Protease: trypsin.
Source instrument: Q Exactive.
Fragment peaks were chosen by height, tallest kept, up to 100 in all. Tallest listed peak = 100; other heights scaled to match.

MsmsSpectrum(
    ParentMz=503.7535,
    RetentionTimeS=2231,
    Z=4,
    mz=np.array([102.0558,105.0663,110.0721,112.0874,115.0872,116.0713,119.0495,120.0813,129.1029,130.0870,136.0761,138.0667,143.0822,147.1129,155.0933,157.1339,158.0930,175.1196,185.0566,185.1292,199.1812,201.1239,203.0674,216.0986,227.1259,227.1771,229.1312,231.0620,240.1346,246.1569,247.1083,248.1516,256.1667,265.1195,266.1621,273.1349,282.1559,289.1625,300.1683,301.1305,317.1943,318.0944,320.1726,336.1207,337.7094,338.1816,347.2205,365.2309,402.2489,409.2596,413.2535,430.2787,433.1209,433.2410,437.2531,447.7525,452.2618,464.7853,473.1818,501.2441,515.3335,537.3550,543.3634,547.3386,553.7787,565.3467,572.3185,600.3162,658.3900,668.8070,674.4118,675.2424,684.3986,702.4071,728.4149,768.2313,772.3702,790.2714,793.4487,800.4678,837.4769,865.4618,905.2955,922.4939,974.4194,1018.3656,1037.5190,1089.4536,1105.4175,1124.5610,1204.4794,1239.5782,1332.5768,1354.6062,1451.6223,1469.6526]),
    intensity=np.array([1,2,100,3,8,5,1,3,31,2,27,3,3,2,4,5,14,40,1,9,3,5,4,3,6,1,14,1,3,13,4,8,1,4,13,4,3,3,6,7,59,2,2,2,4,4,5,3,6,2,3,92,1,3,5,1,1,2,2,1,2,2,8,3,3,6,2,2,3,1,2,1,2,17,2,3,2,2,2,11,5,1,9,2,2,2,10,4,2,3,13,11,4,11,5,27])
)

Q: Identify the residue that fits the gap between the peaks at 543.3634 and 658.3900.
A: Peak-to-peak difference 115.0266; matches aspartate (D), residue mass 115.0269.

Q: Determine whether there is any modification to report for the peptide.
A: No, nothing to report.

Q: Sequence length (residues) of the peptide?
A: 18 amino acid residues.

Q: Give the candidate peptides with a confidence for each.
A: HKVSIHYGDSDDDILAAR, probability 0.99

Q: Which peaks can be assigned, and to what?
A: 110.0721 immonium H | 430.2787 y4 | 317.1943 y3 | 175.1196 y1 | 136.0761 immonium Y | 702.4071 b6 | 229.1312 y2-NH3 | 158.0930 y1-NH3 | 246.1569 y2 | 266.1621 b2 | 1354.6062 b12 | 1239.5782 b11 | 1037.5190 b9 | 185.1292 internal LA | 248.1516 b2-H2O | 543.3634 y5 | 115.0872 internal AA-CO | 301.1305 internal HY | 300.1683 y3-NH3 | 565.3467 b5 | 347.2205 b3-H2O | 437.2531 internal VSIH | 201.1239 internal SI | 157.1339 internal LA-CO | 1451.6223 b13-H2O | 338.1816 internal SIH | 203.0674 internal DS | 273.1349 internal HY-CO | 1124.5610 b10 | 365.2309 b3 | 413.2535 y4-NH3 | 143.0822 internal AA | 112.0874 immonium R-NH3 | 433.2410 b7 2+ | 547.3386 b5-H2O | 199.1812 internal IL-CO | 658.3900 y6 | 289.1625 b7 3+ | 553.7787 b10-H2O 2+ | 537.3550 a5 | 336.1207 internal YGD | 320.1726 internal SIH-H2O | 473.1818 internal HYGD | 684.3986 b6-H2O | 318.0944 internal DSD | 674.4118 a6 | 922.4939 b8 | 231.0620 internal DD | 227.1771 internal IL | 185.0566 internal DS-H2O | 433.1209 internal DSDD | 256.1667 internal LAA | 668.8070 b12-H2O 2+ | 452.2618 b4 | 501.2441 internal SIHY

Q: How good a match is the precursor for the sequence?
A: The mass error is +4.5 ppm, as the calculated m/z is 503.7513.

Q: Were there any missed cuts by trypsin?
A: It contains 1, located after K2.

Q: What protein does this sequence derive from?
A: Class B acid phosphatase (aphA, A0A0B7GUH3, Treponema phagedenis), residues 200 to 217.